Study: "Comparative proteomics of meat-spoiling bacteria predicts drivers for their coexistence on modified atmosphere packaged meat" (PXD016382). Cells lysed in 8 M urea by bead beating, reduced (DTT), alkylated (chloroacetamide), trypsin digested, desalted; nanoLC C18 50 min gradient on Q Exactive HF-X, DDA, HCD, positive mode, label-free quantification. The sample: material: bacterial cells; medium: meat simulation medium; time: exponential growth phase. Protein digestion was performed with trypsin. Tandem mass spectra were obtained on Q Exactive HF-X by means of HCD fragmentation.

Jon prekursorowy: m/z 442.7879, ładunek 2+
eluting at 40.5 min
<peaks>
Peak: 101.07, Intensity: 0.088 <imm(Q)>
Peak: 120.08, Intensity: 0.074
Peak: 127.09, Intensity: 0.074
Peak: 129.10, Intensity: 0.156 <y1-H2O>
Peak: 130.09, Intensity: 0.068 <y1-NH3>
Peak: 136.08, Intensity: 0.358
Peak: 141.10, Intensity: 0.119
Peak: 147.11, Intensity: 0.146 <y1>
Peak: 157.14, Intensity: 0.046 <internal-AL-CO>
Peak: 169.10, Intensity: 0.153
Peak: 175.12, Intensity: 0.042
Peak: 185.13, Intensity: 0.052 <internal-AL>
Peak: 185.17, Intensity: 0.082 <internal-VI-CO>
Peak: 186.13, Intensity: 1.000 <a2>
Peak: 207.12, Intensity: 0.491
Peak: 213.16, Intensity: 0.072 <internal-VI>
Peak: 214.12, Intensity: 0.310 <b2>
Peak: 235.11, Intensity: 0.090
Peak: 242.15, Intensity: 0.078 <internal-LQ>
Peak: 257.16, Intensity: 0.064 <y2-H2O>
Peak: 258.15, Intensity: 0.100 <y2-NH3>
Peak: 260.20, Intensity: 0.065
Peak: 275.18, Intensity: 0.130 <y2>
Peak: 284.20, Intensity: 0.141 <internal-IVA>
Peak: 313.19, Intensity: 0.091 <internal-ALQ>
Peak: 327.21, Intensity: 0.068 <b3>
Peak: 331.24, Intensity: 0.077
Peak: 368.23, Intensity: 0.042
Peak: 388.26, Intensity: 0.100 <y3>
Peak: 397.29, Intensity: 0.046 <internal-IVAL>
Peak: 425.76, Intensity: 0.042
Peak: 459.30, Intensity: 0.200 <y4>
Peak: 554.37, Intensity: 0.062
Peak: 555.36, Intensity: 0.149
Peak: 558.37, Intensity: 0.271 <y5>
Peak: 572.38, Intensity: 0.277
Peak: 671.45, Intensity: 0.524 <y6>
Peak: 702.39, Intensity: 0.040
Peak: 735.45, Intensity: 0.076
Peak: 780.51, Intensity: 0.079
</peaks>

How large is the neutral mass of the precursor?
The calculation (m/z − 1.00728) × 2 returns 883.561 Da.

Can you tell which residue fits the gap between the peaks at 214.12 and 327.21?
Gap: 113.09 | Match: leucine or isoleucine (L/I) | Residue mass: 113.08

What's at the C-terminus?
Lysine, K.

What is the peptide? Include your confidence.
NVIVALQK
Probability correct: 95%

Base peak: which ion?
m/z 186.13 is labelled a2, which refers to the first 2 residues (NV), charge 1+, minus CO.

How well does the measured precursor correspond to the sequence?
The theoretical m/z is 442.7818, which gives an error of +13.7 ppm.

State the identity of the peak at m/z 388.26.
m/z 388.26 is identified as y3, representing the last 3 residues (LQK), charge 1+.

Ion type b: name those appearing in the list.
b2 and b3.